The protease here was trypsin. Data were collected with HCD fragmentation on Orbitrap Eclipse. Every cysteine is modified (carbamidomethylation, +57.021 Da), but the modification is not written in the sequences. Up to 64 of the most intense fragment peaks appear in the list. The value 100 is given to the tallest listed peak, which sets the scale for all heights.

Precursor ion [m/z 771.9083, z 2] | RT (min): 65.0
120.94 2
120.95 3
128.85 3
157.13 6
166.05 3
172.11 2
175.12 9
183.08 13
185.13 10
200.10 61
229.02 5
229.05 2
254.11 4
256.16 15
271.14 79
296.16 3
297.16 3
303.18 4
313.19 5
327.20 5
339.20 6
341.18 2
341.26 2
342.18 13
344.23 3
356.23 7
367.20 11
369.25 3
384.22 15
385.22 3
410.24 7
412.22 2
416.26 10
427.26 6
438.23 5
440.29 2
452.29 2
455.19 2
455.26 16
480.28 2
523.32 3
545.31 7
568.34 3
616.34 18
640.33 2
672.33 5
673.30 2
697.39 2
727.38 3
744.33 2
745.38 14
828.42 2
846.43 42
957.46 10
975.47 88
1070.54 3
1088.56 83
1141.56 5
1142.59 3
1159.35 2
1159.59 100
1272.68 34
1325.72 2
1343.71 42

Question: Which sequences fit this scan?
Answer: AQALAIETEAELQR [99%]

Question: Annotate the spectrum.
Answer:
mz,ion
175.12,y1
303.18,y2
416.26,y3
545.31,y4
616.34,y5
745.38,y6
846.43,y7
975.47,y8
1088.56,y9
1159.59,y10
1272.68,y11
1343.71,y12
200.10,b2
271.14,b3
384.22,b4
455.26,b5
568.34,b6
697.39,b7
727.38,y6-18
828.42,y7-18
957.46,y8-18
1070.54,y9-18
183.08,b2-17
254.11,b3-17
367.20,b4-17
438.23,b5-17
172.11,a2
356.23,a4
427.26,a5
157.13,int AL-28
185.13,int AL
256.16,int ALA
313.19,int QAL
369.25,int ALAI

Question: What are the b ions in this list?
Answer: b2, b3, b4, b5, b6 and b7.